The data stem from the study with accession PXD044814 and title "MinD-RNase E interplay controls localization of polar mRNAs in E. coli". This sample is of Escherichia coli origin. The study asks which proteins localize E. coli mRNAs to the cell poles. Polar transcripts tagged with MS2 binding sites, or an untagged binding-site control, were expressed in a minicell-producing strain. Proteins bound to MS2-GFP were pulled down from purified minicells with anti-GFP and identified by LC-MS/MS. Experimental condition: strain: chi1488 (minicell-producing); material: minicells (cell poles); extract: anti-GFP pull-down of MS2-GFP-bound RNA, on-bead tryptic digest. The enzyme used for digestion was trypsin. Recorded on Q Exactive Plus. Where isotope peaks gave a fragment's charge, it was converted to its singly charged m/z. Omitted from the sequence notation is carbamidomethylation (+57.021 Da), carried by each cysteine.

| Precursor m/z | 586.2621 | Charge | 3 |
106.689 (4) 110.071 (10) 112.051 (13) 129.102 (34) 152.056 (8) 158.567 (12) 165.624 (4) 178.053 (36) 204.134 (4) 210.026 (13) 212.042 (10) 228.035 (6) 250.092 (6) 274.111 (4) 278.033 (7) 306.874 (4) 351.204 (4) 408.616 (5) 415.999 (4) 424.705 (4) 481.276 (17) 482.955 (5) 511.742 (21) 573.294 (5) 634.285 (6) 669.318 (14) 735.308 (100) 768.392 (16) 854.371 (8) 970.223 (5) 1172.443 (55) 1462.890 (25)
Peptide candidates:
1. RGFDSGDPAQCNTFGK (probable)
Mods: only the fixed ones
Calculated monoisotopic mass: 1755.7635 Da
Precursor mass error: +0.6 ppm
Intensity explained: 35%
Bond coverage: 3 of 15
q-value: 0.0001
Protein: Uncharacterized protein YpfJ (ypfJ, P64431)
Taxon: Escherichia coli
Stretches of unproven order: R1-D7, P8-T13, G15-K16
Fragment ions:
mz,ion
129.102,y1-H2O+
204.134,y2+
351.204,y3+
511.742,y9++
735.308,b7+